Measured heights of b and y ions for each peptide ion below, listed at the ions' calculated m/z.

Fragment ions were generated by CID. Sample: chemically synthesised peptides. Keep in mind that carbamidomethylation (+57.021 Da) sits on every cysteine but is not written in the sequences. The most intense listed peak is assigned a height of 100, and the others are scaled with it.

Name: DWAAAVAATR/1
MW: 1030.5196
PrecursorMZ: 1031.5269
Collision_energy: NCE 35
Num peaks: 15
302.11 1 b2
347.20 1 y3
373.15 1 b3
418.24 1 y4
444.19 1 b4
515.22 4 b5
517.31 1 y5
588.35 1 y6
614.29 3 b6
659.38 1 y7
685.33 3 b7
730.42 2 y8
756.37 1 b8
857.42 1 b9
916.50 100 y9

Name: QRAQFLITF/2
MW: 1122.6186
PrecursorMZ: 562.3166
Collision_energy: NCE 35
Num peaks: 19
166.09 7 y1
267.13 55 y2
285.17 2 b2
316.17 1 b5++
356.20 1 b3
372.71 2 b6++
380.22 8 y3
429.25 18 b7++
479.78 100 b8++
484.26 6 b4
493.30 3 y4
631.33 5 b5
640.37 2 y5
744.42 20 b6
768.43 1 y6
839.47 2 y7
857.50 81 b7
958.55 8 b8
995.57 1 y8

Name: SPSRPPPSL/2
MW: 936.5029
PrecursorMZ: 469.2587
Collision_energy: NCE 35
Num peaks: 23
132.10 1 y1
185.09 7 b2
214.62 1 b4++
219.13 1 y2
263.14 1 b5++
272.12 1 b3
311.67 5 b6++
316.19 5 y3
333.70 1 y6++
360.20 16 b7++
377.22 1 y7++
403.71 32 b8++
413.24 5 y4
425.74 15 y8++
428.23 100 b4
510.29 88 y5
525.28 3 b5
622.33 4 b6
666.39 3 y6
719.38 1 b7
753.43 14 y7
806.42 7 b8
850.48 1 y8

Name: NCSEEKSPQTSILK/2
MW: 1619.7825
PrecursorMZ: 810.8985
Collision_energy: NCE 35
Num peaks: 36
260.20 7 y2
275.08 14 b2
362.11 3 b3
373.28 4 y3
418.17 1 b7++
437.26 1 y8++
460.31 8 y4
491.16 9 b4
501.30 2 y9++
530.72 1 b9++
561.36 10 y5
565.82 1 y10++
581.25 2 b10++
620.20 23 b5
624.76 5 b11++
630.35 2 y11++
673.86 24 y12++
681.30 5 b12++
689.42 2 y6
737.85 5 b13++
748.29 12 b6
753.88 23 y13++
786.47 65 y7
835.33 25 b7
873.50 100 y8
932.38 1 b8
1001.60 43 y9
1060.44 5 b9
1130.64 30 y10
1161.48 5 b10
1248.52 4 b11
1259.68 13 y11
1346.72 19 y12
1361.60 16 b12
1474.68 9 b13
1506.75 1 y13

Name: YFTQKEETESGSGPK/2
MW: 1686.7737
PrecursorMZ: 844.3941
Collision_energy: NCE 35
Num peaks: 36
244.17 1 y2
301.19 3 y3
311.14 10 b2
331.16 1 y7++
388.22 3 y4
412.19 6 b3
445.24 6 y5
446.21 1 y9++
514.24 3 b8++
532.27 25 y6
540.25 4 b4
574.78 10 y11++
578.76 1 b9++
638.80 3 y12++
661.32 14 y7
668.34 6 b5
689.33 60 y13++
694.30 1 b12++
722.82 1 b13++
762.36 47 y8
762.86 47 y14++
771.34 1 b14++
797.38 15 b6
891.41 42 y9
926.43 11 b7
1020.45 100 y10
1027.47 3 b8
1148.54 49 y11
1156.52 8 b9
1243.55 3 b10
1276.60 11 y12
1300.57 2 b11
1377.65 13 y13
1387.60 2 b12
1444.62 3 b13
1541.68 1 b14

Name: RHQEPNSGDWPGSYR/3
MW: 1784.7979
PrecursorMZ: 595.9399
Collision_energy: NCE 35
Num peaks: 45
169.59 1 y2++
175.12 1 y1
211.62 1 b3++
213.11 1 y3++
276.14 2 b4++
290.15 24 y5++
294.17 6 b2
324.66 2 b5++
338.18 3 y2
381.69 12 b6++
383.19 8 y6++
422.23 8 b3
425.20 13 b7++
425.21 13 y3
440.70 1 y7++
453.71 5 b8++
469.21 1 y8++
482.24 16 y4
511.23 66 b9++
512.73 8 y9++
551.27 32 b4
569.75 2 y10++
579.29 100 y5
604.27 11 b10++
618.28 24 y11++
648.32 1 b5
652.79 10 b11++
681.30 2 b12++
682.80 3 y12++
724.82 2 b13++
746.83 6 y13++
762.36 6 b6
765.37 20 y6
806.35 1 b14++
815.36 1 y14++
849.40 2 b7
880.39 6 y7
906.42 2 b8
937.42 8 y8
1021.44 13 b9
1024.45 5 y9
1138.49 1 y10
1207.52 6 b10
1235.54 1 y11
1364.59 1 y12